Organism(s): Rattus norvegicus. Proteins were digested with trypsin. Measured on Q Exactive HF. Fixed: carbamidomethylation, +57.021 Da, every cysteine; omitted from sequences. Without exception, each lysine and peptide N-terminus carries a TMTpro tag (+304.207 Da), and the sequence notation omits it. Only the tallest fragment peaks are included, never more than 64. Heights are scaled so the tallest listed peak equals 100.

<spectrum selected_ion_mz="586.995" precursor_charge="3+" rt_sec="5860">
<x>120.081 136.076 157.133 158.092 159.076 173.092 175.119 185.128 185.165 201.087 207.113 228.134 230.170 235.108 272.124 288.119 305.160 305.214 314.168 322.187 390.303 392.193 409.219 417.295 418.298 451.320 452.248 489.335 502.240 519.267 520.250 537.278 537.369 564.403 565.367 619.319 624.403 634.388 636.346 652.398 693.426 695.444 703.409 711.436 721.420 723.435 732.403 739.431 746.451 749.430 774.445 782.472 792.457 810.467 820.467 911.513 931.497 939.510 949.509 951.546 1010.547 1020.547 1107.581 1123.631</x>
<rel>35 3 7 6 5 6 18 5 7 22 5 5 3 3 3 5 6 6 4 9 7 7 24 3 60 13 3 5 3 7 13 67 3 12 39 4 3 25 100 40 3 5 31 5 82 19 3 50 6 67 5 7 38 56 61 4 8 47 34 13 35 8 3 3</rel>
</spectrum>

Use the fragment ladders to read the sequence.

Precursor (3+) at m/z 586.995: neutral mass 1757.963 Da.

The y-ion series, read from the C-terminus, with a start of 19.018 (water plus a proton):
y1 175.119: +156.101 = R
y2 322.187: +147.068 = F
y3 409.219: +87.032 = S
y4 537.278: +128.059 = Q
y5 636.346: +99.068 = V
y6 749.430: +113.084 = L/I
y7 820.467: +71.037 = A
y8 949.509: +129.042 = E
y9 1020.547: +71.038 = A
y10 1107.581: +87.034 = S
Step from the last y ion to MH+: 651.39 = a gap, not read here

Series: b; read from: N-terminus; start: a proton (1.007):
b1 418.298: +417.291 = L/I with the terminal +304.21
b2 565.367: +147.069 = F
b3 652.398: +87.031 = S
b4 739.431: +87.033 = S
b5 810.467: +71.036 = A
b6 939.510: +129.043 = E
b7 1010.547: +71.037 = A
b8 1123.631: +113.084 = L/I

The matching sequence is IFSSAEALVQSFR, which has a calculated mass of 1757.964 Da. Telling L from I takes more than these masses.

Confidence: 99%
Peaks accounted for:
  120.081 imm F
  157.133 int(AL-CO)
  158.092 y1-NH3
  159.076 int(SA)
  173.092 int(AE-CO)
  175.119 y1
  185.128 int(AL)
  201.087 int(AE)
  207.113 int(FS-CO)
  228.134 int(VQ)
  235.108 int(FS)
  272.124 int(AEA)
  288.119 int(SAE)
  305.160 y2-NH3
  305.214 tag ion
  314.168 int(EAL)
  322.187 y2
  390.303 a1
  392.193 y3-NH3
  409.219 y3
  418.298 b1
  519.267 y4-H2O
  520.250 y4-NH3
  537.278 y4
  537.369 a2
  565.367 b2
  619.319 y5-NH3
  624.403 a3
  634.388 b3-H2O
  636.346 y5
  652.398 b3
  711.436 a4
  721.420 b4-H2O
  732.403 y6-NH3
  739.431 b4
  749.430 y6
  782.472 a5
  792.457 b5-H2O
  810.467 b5
  820.467 y7
  911.513 a6
  931.497 y8-H2O
  939.510 b6
  949.509 y8
  1010.547 b7
  1020.547 y9
  1107.581 y10
  1123.631 b8